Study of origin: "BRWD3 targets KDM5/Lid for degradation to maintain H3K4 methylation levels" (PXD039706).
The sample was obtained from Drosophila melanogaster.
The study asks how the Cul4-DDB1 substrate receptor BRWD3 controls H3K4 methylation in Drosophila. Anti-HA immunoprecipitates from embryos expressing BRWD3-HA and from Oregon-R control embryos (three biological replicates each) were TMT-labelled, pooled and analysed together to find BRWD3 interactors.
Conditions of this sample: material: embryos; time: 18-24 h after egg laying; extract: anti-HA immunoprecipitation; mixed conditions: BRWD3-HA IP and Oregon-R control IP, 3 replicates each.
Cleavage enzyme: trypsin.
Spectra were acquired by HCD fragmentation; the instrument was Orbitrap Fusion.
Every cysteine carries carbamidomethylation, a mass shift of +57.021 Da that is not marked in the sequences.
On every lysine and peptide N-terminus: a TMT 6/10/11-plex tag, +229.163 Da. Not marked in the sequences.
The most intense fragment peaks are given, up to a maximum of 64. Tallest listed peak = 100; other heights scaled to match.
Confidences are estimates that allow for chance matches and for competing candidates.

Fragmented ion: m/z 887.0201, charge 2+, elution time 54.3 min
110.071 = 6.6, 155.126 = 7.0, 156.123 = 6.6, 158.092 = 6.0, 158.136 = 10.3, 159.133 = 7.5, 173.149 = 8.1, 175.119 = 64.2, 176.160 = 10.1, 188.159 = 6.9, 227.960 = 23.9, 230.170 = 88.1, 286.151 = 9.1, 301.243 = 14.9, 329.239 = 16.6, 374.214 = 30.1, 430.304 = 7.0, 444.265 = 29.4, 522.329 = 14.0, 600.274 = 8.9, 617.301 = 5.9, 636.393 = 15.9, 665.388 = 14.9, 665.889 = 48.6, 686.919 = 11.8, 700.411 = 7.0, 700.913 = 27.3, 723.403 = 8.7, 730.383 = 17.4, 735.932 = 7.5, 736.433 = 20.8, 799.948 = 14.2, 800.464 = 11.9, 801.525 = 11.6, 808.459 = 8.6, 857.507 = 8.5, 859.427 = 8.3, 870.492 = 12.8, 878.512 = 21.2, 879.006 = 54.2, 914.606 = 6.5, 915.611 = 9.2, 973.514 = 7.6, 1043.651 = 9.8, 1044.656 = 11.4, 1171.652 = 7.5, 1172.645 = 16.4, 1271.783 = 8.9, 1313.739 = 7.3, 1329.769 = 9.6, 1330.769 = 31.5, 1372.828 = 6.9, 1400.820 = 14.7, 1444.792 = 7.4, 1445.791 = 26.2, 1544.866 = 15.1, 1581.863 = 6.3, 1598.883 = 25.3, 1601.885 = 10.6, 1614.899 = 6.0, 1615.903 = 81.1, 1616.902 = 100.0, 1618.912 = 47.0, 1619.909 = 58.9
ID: VDKLELNEAQR 99%
Formula: C71[13C]8H135N19[15N]2O24
Calculated monoisotopic mass: 1772.0198 Da
Precursor mass error: +3.3 ppm
Matched intensity: 34%
Backbone bonds with an ion: 9 of 10
Source protein: Clathrin heavy chain (Chc, P29742)
Position in protein: 1611-1621
Protein's organism: Drosophila melanogaster
Measured neutral mass: 1772.026 Da
Residues whose order the peaks leave open: N7-E8
Peak annotations:
ion	m/z
whole tag	230.17
y1	175.12
y3	374.21
b2	444.27
p-NH3++	878.51
y6	730.38
b1	329.24
y9++	665.39
a1	301.24
b5++	522.33
b3	801.53
b5 M+1	1044.66
b5	1043.65
y9	1329.77
y2-NH3	286.15
y5-NH3	600.27
y7	859.43
b9++	735.93
y10	1444.79
b8++	700.41
b4	914.61
y1-NH3	158.09
y5	617.30